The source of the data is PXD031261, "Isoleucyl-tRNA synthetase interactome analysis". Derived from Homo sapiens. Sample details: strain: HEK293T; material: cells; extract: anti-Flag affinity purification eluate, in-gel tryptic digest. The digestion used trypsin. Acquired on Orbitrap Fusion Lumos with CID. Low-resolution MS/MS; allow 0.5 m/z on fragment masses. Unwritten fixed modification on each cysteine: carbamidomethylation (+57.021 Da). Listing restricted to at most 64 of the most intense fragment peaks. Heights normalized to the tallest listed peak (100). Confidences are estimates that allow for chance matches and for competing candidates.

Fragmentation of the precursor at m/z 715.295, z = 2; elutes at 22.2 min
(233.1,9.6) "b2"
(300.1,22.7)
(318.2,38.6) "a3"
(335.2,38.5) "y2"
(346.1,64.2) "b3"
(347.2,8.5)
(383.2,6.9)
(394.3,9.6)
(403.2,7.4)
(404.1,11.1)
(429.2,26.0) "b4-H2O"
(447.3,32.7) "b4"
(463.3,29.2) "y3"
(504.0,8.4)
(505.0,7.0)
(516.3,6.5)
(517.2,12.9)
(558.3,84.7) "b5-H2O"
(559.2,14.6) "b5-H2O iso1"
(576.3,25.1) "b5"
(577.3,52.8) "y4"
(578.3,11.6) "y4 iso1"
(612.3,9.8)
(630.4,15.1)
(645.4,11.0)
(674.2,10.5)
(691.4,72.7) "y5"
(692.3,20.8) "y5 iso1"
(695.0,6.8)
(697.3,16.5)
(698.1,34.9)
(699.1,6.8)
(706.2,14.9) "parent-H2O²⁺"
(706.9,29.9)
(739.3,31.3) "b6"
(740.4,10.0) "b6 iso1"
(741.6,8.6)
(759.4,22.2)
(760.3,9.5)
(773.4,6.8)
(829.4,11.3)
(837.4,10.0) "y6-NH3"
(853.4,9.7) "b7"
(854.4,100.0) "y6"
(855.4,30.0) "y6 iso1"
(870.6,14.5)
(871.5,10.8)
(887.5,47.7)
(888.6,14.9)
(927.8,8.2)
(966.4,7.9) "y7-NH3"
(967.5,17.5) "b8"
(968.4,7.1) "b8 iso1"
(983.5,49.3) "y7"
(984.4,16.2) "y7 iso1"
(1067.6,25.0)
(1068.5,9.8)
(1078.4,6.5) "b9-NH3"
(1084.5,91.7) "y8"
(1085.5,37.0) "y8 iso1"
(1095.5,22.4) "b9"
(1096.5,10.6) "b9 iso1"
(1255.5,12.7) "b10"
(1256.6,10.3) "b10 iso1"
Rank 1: [+27.9949]-M[+15.9949]GITEYNNQCR (0.90)
Mods: formylation on the N-terminus and oxidation on M1; Molecular formula: C56H88N18O22S2; Calculated mass: 1428.5762 Da; Explained intensity: 70%